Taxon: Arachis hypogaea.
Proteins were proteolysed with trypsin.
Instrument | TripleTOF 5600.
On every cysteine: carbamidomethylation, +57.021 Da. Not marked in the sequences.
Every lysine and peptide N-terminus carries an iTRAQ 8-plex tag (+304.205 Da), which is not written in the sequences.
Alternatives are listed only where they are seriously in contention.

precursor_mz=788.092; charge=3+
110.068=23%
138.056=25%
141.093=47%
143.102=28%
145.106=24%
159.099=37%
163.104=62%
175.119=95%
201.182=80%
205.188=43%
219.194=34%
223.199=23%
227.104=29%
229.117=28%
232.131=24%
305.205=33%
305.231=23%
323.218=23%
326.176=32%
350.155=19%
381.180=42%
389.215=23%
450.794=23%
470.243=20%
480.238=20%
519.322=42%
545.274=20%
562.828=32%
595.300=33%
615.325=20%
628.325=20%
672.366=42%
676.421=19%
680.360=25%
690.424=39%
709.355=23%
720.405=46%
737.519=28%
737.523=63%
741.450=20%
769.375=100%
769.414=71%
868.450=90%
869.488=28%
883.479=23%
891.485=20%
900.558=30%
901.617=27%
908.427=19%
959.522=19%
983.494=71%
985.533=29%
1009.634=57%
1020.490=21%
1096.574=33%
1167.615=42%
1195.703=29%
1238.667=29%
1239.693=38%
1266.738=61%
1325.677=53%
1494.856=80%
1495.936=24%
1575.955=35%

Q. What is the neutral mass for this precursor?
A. 2361.254 Da, which is the difference m/z − 1.00728 multiplied by 3.

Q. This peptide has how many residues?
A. 16 residues long.

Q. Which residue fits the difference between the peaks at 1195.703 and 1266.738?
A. The residue mass of alanine (A) is 71.037, which matches the gap of 71.035.

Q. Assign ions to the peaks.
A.
ion	m/z
y1	175.119
PGPE internal	381.180
y3	389.215
b2++	450.794
b3++	519.322
b4++	562.828
b7++	690.424
b1	737.519
y7	769.375
y8	868.450
b2	900.558
y9	983.494
a3	1009.634
y10	1096.574
y11	1167.615
b5	1195.703
b6	1266.738
y13	1325.677
b8	1494.856

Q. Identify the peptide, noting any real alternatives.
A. KYHSAAIDVPGPEVDR [0.99]

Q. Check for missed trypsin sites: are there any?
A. 1, namely after K1.

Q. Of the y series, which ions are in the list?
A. y1, y3, y7, y8, y9, y10, y11 and y13.

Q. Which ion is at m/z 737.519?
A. m/z 737.519: b1, the first residue (K), charge 1+.

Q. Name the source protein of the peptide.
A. 3-cyanoalanine hydratase (Ahy_B03g066445, A0A445A437), residues 100 to 115; number of other genes with the same peptide: 1.